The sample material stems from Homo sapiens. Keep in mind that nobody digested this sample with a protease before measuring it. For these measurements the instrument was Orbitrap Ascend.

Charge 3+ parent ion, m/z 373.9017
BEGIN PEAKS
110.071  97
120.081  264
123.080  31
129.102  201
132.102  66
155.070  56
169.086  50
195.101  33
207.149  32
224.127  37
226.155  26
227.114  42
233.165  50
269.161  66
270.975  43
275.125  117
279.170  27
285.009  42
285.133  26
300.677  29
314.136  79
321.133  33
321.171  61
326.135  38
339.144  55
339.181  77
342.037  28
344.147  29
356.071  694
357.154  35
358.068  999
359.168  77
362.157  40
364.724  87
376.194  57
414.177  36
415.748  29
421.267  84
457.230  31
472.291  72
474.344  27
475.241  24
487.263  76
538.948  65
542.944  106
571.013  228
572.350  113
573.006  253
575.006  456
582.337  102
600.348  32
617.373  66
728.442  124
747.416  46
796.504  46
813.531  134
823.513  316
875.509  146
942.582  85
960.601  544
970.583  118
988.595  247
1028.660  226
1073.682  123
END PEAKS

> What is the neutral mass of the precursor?
It is 1118.683 Da, since (m/z − 1.00728) × 3 gives that value.

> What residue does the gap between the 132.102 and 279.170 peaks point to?
gap=147.068; residue=phenylalanine (F); residue mass=147.068

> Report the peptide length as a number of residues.
9 residues in total.

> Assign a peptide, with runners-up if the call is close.
SRDKLKLFL
Reliability: 99%

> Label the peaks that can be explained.
a8 960.60
b7-18 823.51
immonium F 120.08
b8 988.60
b6 728.44
b8-18 970.58
a5 572.35
b5-18 582.34
b6^2+ 364.72
b7^2+ 421.27
b3 359.17
b4 487.26
y1 132.10
b2-17 227.11
b5 600.35
b5^2+ 300.68
y2 279.17